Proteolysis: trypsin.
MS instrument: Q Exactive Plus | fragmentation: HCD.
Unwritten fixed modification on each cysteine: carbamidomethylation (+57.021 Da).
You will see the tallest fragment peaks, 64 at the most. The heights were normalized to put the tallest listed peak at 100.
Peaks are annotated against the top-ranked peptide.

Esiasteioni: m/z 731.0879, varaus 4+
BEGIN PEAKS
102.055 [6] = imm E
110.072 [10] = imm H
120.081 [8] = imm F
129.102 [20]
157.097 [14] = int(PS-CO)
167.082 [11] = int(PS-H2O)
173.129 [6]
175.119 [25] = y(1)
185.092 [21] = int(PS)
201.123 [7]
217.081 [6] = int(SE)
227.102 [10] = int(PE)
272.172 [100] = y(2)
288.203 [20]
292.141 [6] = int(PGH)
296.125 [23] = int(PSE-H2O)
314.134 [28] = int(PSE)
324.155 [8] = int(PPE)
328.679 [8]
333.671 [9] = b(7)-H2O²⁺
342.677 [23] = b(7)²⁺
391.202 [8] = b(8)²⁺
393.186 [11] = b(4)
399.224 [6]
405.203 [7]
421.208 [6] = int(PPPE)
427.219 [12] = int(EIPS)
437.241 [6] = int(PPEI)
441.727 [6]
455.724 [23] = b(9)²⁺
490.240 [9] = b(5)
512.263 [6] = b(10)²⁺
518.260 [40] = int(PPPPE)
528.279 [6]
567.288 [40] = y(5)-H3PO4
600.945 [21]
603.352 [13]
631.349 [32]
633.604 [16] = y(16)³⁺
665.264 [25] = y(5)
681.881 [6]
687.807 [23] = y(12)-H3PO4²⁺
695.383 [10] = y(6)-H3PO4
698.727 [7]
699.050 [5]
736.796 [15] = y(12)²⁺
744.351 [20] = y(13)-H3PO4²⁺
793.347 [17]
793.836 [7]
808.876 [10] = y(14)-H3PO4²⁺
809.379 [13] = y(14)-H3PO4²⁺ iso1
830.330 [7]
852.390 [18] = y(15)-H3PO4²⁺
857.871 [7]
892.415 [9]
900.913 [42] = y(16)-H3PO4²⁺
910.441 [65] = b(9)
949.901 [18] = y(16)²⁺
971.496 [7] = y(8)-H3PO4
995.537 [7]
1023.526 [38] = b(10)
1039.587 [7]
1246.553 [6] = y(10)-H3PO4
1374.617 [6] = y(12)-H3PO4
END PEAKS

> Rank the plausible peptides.
TPGHPPPPEIPSELGACDFEKPES[Phospho]PR, 0.99

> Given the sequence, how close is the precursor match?
By calculation the m/z is 731.0848, which means an error of +4.2 ppm.